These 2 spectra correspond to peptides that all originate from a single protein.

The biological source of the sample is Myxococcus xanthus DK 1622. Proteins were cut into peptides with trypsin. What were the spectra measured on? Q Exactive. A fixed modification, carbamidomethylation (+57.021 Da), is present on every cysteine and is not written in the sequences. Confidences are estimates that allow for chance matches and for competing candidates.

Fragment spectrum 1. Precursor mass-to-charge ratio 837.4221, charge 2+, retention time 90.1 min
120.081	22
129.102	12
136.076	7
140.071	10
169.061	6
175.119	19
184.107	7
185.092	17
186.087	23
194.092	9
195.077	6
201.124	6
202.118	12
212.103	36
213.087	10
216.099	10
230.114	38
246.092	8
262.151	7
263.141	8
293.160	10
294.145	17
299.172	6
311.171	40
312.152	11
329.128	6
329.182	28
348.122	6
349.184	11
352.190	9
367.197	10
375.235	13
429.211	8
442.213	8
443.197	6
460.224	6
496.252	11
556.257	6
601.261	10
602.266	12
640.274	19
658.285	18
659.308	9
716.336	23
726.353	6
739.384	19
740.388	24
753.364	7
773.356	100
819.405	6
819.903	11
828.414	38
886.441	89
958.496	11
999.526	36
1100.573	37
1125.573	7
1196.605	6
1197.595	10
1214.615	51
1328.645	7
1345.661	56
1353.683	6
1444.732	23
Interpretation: QTVMNTLLGGYFSSR (99%)
Matched peaks: {"120.081": "imm F", "136.076": "imm Y", "175.119": "y1", "201.124": "internal-TV", "202.118": "a2", "212.103": "b2-H2O", "213.087": "b2-NH3", "216.099": "internal-NT", "230.114": "b2", "246.092": "internal-MN", "262.151": "y2", "311.171": "b3-H2O", "312.152": "b3-NH3", "329.182": "b3", "349.184": "y3", "442.213": "b4-H2O", "443.197": "b4-NH3", "460.224": "b4", "496.252": "y4", "556.257": "b5-H2O", "658.285": "b6-NH3", "659.308": "y5", "716.336": "y6", "773.356": "y7", "828.414": "precursor-H2O²⁺", "886.441": "y8", "958.496": "b9", "999.526": "y9", "1100.573": "y10", "1196.605": "y11-H2O", "1197.595": "y11-NH3", "1214.615": "y11", "1345.661": "y12", "1444.732": "y13"}

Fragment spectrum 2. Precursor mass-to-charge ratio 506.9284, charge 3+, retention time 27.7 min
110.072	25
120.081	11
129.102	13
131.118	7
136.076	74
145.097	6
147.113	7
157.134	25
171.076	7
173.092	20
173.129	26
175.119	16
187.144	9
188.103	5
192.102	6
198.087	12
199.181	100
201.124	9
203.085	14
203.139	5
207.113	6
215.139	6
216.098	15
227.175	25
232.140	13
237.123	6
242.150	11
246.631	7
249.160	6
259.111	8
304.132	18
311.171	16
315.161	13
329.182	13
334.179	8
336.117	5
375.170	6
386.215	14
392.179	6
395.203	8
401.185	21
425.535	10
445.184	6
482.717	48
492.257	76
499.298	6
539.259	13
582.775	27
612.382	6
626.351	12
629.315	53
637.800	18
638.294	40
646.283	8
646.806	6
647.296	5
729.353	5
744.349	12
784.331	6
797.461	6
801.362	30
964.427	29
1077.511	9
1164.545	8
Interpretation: LLQSLYGDHPYGR (99%)
Matched peaks: {"110.072": "imm H", "136.076": "imm Y", "173.129": "internal-SL-CO", "175.119": "y1", "188.103": "internal-QS-CO", "198.087": "internal-QS-H2O", "199.181": "a2", "201.124": "internal-SL", "216.098": "internal-QS", "227.175": "b2", "232.140": "y2", "242.150": "internal-LQ", "246.631": "y4²⁺", "311.171": "internal-LQS-H2O", "315.161": "y5²⁺", "329.182": "internal-LQS", "336.117": "internal-YGD", "392.179": "y7-H2O²⁺", "395.203": "y3", "401.185": "y7²⁺", "482.717": "y8²⁺", "492.257": "y4", "539.259": "y9²⁺", "582.775": "y10²⁺", "629.315": "y5", "637.800": "y11-H2O²⁺", "638.294": "y11-NH3²⁺", "646.806": "y11²⁺", "744.349": "y6", "784.331": "y7-NH3", "801.362": "y7", "964.427": "y8", "1077.511": "y9", "1164.545": "y10"}

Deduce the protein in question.
Peptidase, M16 (Pitrilysin) family (MXAN_1624, Q1DBU7).

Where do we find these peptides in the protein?
LLQSLYGDHPYGR (193-205), QTVMNTLLGGYFSSR (307-321).

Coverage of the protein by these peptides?
Together they cover 28 out of 473 residues (6%).